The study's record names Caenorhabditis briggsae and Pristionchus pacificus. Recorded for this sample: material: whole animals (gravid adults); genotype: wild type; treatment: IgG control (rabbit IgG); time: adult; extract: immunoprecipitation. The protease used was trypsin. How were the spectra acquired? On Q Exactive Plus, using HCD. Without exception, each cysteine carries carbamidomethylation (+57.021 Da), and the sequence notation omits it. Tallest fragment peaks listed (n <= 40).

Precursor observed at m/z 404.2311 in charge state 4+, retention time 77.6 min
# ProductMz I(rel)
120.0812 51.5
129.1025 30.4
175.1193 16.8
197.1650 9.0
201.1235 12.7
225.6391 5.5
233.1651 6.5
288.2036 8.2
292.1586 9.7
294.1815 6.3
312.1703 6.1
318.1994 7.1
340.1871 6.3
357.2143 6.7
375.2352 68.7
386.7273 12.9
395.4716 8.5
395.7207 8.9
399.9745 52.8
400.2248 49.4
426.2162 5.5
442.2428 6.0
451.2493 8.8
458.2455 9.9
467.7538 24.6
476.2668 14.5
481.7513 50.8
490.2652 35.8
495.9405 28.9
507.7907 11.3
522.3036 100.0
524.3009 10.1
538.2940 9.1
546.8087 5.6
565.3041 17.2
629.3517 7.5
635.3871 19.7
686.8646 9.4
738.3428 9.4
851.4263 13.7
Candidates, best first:
- KLDKDLEHIFSLR - 99%
Elemental formula: C73H120N20O21 | Calculated mass: 1612.8937 Da | Precursor error: +1.0 ppm | Cleavages seen: 12 of 12 | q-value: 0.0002 | Protein's organism: Pristionchus pacificus | Observed mass: 1612.895 Da | Stretches of unproven order: none
Ion assignments: y4+ (522.30), y3+ (375.24), precursor-NH3++++ (399.97), imm F (120.08), b8-NH3++ (481.75), precursor-NH3++++ isotope (400.22), b8++ (490.27), y12+++ (495.94), y5+ (635.39), y9++ (565.30), y1+ (175.12), y6++ (386.73), internal SL (201.12), y8++ (507.79), y11+++ (458.25), b5-NH3++ (292.16), y11++ (686.86), b9-NH3++ (538.29), y7++ (451.25), y2+ (288.20), y10++ (629.35), y5++ (318.20), b3+ (357.21), b3-NH3+ (340.19), y7-H2O++ (442.24), b9++ (546.81)